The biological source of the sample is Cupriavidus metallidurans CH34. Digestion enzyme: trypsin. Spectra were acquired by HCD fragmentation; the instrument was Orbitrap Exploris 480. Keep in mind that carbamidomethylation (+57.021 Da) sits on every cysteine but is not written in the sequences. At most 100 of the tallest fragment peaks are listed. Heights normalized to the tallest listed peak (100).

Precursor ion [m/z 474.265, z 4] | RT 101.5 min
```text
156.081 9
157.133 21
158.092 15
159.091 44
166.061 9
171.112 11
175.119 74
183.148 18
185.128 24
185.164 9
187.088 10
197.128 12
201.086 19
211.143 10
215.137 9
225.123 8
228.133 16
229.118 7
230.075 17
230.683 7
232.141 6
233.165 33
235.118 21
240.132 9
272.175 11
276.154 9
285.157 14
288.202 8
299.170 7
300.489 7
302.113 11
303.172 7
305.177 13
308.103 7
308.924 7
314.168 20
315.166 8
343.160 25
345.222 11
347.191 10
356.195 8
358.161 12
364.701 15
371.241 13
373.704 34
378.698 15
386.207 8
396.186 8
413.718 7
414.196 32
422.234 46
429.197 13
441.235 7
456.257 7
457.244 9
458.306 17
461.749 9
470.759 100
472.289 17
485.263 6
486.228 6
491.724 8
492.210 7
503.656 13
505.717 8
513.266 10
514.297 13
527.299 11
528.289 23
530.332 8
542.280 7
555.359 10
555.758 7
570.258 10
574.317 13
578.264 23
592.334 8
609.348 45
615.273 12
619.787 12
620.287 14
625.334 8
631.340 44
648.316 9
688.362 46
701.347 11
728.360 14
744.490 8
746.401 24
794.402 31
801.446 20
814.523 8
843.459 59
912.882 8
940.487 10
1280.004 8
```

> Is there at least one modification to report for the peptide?
None.

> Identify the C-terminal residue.
Arginine, symbol R.

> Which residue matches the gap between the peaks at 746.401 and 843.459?
The distance between the peaks is 97.058, which fits the residue mass of proline (P), 97.053.

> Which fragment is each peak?
470.759 = y8^2+ | 175.119 = y1 | 843.459 = y7 | 422.234 = y7^2+ | 609.348 = y5 | 159.091 = immonium W | 373.704 = y6^2+ | 185.128 = b2 | 746.401 = y6 | 235.118 = int(PH) | 157.133 = a2 | 314.168 = b3 | 201.086 = int(AE) | 183.148 = int(LP-28) | 472.289 = y4 | 228.133 = y4-17^2+ | 158.092 = y1-17 | 364.701 = y6-18^2+ | 728.360 = b6 | 371.241 = y3 | 305.177 = y5^2+ | 429.197 = int(AELD) | 197.128 = int(PV) | 358.161 = int(ELD) | 527.299 = y9^2+ | 302.113 = int(DW) | 211.143 = int(LP) | 461.749 = y8-18^2+ | 229.118 = int(LD) | 413.718 = y7-17^2+ | 542.280 = b5

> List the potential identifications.
LAELDWILPPHHTPVR, very high, 99%

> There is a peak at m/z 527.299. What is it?
Identity of m/z 527.299: y9^2+ - the last 9 residues (LPPHHTPVR), charge 2+.

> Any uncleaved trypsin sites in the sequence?
No site was missed.